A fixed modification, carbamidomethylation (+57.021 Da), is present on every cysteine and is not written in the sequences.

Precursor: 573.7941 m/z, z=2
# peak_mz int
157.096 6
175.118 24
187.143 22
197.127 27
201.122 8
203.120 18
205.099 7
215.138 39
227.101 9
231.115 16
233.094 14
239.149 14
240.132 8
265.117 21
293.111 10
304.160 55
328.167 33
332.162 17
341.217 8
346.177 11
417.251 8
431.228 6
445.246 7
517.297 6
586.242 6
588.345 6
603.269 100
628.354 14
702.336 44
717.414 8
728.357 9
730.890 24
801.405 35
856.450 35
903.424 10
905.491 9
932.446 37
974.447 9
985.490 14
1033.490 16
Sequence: ITMVVPSDER
Conf.: 0.99
Modified residues: none
Precursor mass error: -1.2 ppm
Matched intensity: 70%
Bond coverage: 7 of 9
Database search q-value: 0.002
Measured neutral mass: 1145.574 Da
Order not fixed by the main ion series: P6-D8
Explained peaks:
- 175.118: y1
- 187.143: a2
- 197.127: b2-H2O
- 203.120: int. MV-CO
- 205.099: int. TM-CO
- 215.138: b2
- 231.115: int. MV
- 233.094: int. TM
- 304.160: y2
- 328.167: b3-H2O
- 332.162: int. TMV
- 346.177: b3
- 417.251: a4
- 431.228: int. TMVV
- 445.246: b4
- 586.242: y5-NH3
- 603.269: y5
- 702.336: y6
- 801.405: y7
- 932.446: y8
- 1033.490: y9

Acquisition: The proteins underwent trypsin digestion. The mass spectrometer used for acquisition was Q Exactive.